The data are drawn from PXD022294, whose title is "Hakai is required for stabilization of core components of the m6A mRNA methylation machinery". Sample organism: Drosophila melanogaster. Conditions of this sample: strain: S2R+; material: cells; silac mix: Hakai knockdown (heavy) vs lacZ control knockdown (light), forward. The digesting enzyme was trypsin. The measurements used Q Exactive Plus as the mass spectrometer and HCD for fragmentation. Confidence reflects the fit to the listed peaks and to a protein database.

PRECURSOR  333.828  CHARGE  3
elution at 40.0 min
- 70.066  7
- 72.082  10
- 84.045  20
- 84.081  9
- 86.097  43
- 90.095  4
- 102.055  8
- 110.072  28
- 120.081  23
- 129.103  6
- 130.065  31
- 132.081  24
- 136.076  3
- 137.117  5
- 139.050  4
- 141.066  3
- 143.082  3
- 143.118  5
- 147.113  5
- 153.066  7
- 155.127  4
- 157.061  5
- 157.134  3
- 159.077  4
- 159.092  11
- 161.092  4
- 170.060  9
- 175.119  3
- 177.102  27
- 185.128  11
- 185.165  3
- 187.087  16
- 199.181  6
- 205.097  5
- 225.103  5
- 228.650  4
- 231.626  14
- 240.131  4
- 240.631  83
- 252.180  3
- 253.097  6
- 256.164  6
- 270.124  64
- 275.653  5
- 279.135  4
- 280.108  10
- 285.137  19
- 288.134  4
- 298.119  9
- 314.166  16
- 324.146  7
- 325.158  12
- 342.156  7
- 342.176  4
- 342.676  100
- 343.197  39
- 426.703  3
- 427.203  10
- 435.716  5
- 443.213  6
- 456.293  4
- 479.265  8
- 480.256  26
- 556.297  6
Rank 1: EWGFHSAR[Label:13C(6)15N(4)]
Confidence: 99%
Also possible: none
Theoretical neutral mass: 998.4598 Da; Bond coverage: 7 of 7; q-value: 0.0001; Order not fixed by the main ion series: none
Peak identities:
- 70.066  7 "?"
- 72.082  10 "?"
- 84.045  20 "imm E-H2O"
- 84.081  9 "?"
- 86.097  43 "?"
- 90.095  4 "?"
- 102.055  8 "a1"
- 110.072  28 "imm H"
- 120.081  23 "imm F"
- 129.103  6 "?"
- 130.065  31 "?"
- 132.081  24 "?"
- 136.076  3 "?"
- 137.117  5 "?"
- 139.050  4 "?"
- 141.066  3 "int. SA-H2O"
- 143.082  3 "?"
- 143.118  5 "?"
- 147.113  5 "?"
- 153.066  7 "?"
- 155.127  4 "?"
- 157.061  5 "?"
- 157.134  3 "?"
- 159.077  4 "int. SA"
- 159.092  11 "imm W"
- 161.092  4 "?"
- 170.060  9 "?"
- 175.119  3 "?"
- 177.102  27 "int. GF-CO"
- 185.128  11 "y1"
- 185.165  3 "?"
- 187.087  16 "?"
- 199.181  6 "?"
- 205.097  5 "int. GF"
- 225.103  5 "?"
- 228.650  4 "?"
- 231.626  14 "y4-H2O^2+"
- 240.131  4 "?"
- 240.631  83 "y4^2+"
- 252.180  3 "?"
- 253.097  6 "?"
- 256.164  6 "y2"
- 270.124  64 "?"
- 275.653  5 "?"
- 279.135  4 "?"
- 280.108  10 "?"
- 285.137  19 "int. FH"
- 288.134  4 "a2"
- 298.119  9 "b2-H2O"
- 314.166  16 "y5^2+"
- 324.146  7 "?"
- 325.158  12 "?"
- 342.156  7 "int. GFH"
- 342.176  4 "?"
- 342.676  100 "y6^2+"
- 343.197  39 "y3"
- 426.703  3 "?"
- 427.203  10 "y7-NH3^2+"
- 435.716  5 "y7^2+"
- 443.213  6 "?"
- 456.293  4 "?"
- 479.265  8 "?"
- 480.256  26 "y4"
- 556.297  6 "?"